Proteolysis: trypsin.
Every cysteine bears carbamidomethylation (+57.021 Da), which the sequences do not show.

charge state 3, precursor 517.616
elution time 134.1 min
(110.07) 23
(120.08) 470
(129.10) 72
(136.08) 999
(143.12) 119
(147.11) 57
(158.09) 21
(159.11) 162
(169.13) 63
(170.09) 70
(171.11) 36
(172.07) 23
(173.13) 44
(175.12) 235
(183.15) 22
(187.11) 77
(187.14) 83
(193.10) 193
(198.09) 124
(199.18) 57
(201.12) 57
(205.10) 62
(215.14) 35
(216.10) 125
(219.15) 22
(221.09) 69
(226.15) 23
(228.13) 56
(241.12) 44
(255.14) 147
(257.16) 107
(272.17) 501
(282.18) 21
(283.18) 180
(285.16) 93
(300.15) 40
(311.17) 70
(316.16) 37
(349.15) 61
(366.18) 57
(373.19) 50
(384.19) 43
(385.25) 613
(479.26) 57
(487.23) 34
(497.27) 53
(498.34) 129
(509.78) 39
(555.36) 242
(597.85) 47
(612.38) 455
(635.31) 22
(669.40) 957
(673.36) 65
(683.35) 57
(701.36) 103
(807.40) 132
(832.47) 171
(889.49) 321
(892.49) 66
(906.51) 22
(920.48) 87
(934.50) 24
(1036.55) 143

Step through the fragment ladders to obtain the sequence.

In neutral form, the 3+ precursor at m/z 517.616 has a mass of 1549.826 Da.

y series, read from the C-terminus, beginning at water plus a proton (19.018):
y1 175.12: +156.10 = R
y2 272.17: +97.05 = P
y3 385.25: +113.08 = L/I
y4 498.34: +113.09 = L/I
y5 555.36: +57.02 = G
y6 612.38: +57.02 = G
y7 669.40: +57.02 = G
y8 832.47: +163.07 = Y
y9 889.49: +57.02 = G
y10 1036.55: +147.06 = F
Last y ion to MH+: 514.28 = an unresolved gap

Result: {514.28}FGYGGGLLPR, incomplete where a mass is shown. Each L may be isoleucine.

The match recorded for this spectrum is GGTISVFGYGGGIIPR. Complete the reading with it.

GGTISV accounts for the 514.28 gap (calc. 514.275).
Its calculated mass is 1549.825 Da, and the precursor gives 1549.826.

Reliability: 99%
Labelled peaks: 136.08 -> imm(Y) | 669.40 -> y(7) | 385.25 -> y(3) | 272.17 -> y(2) | 120.08 -> imm(F) | 612.38 -> y(6) | 889.49 -> y(9) | 555.36 -> y(5) | 175.12 -> y(1) | 193.10 -> internal GY-CO | 832.47 -> y(8) | 159.11 -> internal SV-CO | 255.14 -> y(2)-NH3 | 1036.55 -> y(10) | 498.34 -> y(4) | 216.10 -> b(3) | 198.09 -> b(3)-H2O | 143.12 -> internal GI-CO | 701.36 -> b(8)-H2O | 285.16 -> internal GGGI | 187.14 -> internal TI-CO | 187.11 -> internal SV | 311.17 -> b(4)-H2O | 221.09 -> internal GY | 205.10 -> internal FG | 201.12 -> internal IS | 228.13 -> internal GGI | 497.27 -> b(6)-H2O | 173.13 -> internal IS-CO | 171.11 -> internal GI | 215.14 -> internal TI | 172.07 -> internal GGG | 158.09 -> y(1)-NH3